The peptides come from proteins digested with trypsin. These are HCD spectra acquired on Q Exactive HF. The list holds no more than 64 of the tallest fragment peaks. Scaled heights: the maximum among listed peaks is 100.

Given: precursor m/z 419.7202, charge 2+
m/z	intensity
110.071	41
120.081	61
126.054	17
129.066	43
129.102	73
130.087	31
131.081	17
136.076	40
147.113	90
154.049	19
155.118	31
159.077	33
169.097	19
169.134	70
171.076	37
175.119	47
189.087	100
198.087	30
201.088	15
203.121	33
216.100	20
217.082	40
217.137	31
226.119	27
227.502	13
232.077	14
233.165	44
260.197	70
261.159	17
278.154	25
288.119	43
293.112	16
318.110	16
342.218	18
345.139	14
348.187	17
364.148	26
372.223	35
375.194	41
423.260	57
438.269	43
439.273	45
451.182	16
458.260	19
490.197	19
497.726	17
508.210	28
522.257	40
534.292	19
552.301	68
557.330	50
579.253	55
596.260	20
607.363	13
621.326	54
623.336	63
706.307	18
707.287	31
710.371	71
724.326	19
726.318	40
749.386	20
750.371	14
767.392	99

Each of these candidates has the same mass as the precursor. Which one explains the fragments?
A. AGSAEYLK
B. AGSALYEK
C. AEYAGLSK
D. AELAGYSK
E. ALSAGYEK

Final answer: A, AGSAEYLK. Number of matched b and y ions: 9 for A, 7 for B, 4 for C, 3 for D and 2 for E.

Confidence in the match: very high, 99%
Peak identities: 129.066 b_2, 129.102 y_1-H2O, 130.087 y_1-NH3, 136.076 imm(Y), 147.113 y_1, 198.087 b_3-H2O, 216.100 b_3, 260.197 y_2, 288.119 SAE internal, 345.139 GSAE internal, 364.148 AEY internal, 375.194 y_7-H2O++, 423.260 y_3, 451.182 SAEY internal, 534.292 y_4-H2O, 552.301 y_4, 623.336 y_5, 710.371 y_6, 749.386 y_7-H2O, 750.371 y_7-NH3, 767.392 y_7